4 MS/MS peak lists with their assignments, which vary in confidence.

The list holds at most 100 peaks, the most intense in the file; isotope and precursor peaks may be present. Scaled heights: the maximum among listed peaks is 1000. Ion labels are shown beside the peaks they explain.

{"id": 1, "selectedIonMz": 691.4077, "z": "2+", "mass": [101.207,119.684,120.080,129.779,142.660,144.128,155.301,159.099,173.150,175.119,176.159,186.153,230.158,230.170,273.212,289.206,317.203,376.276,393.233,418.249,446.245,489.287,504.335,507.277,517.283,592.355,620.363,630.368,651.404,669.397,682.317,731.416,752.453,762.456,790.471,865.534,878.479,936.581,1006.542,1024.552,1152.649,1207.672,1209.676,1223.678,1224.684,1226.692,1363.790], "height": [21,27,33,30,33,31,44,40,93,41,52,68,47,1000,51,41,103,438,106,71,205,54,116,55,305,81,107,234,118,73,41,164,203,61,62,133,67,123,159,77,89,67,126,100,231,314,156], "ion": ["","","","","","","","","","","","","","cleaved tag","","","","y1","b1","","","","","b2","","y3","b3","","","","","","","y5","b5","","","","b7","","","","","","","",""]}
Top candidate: [TMT6plex]-YNLAVTDK[TMT6plex] - 0.40

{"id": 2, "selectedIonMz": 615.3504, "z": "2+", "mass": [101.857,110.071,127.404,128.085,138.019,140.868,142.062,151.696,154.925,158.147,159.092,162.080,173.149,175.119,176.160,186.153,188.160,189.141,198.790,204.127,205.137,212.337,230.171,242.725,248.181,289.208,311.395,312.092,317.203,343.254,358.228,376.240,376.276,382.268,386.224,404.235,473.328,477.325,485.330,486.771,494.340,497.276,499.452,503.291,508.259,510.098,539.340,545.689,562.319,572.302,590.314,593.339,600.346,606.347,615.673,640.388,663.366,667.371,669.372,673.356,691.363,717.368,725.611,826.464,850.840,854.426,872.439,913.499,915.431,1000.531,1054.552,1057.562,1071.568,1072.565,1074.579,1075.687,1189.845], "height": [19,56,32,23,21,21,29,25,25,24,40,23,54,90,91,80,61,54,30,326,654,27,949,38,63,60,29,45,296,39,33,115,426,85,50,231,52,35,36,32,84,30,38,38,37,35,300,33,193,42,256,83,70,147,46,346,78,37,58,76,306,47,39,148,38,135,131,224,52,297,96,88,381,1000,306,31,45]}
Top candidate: unknown

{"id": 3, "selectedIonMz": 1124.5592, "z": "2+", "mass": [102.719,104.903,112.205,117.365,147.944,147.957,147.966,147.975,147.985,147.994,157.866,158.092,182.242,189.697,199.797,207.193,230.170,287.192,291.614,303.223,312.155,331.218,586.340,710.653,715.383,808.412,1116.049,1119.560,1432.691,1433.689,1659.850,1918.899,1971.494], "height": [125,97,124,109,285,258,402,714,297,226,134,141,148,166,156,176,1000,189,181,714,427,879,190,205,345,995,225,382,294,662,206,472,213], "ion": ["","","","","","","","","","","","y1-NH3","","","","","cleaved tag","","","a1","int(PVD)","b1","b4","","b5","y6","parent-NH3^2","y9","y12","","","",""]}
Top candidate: [TMT6plex]-TPSAETPSEPVDWTFAQR - 0.90

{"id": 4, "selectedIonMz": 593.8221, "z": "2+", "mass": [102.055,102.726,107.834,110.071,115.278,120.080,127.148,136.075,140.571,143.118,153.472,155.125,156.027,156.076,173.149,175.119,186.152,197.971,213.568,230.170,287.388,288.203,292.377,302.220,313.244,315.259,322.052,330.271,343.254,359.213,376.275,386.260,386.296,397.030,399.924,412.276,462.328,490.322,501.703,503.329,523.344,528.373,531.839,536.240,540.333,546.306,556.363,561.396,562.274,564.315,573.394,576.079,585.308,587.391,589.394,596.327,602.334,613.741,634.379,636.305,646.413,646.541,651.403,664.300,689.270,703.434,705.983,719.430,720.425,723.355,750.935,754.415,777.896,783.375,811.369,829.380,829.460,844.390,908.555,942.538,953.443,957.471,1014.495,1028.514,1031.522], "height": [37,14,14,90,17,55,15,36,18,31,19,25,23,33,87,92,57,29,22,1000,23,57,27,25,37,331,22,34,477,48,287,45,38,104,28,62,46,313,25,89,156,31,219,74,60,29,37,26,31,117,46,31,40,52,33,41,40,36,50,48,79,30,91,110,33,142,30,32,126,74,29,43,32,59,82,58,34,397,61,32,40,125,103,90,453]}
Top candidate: no confident match

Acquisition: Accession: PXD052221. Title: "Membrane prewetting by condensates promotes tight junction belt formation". The biological source of the sample is Canis lupus familiaris. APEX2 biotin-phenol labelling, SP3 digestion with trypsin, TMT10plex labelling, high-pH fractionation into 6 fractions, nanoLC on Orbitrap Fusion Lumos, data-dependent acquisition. The proteins underwent trypsin digestion. The instrument in this experiment was Orbitrap Fusion Lumos.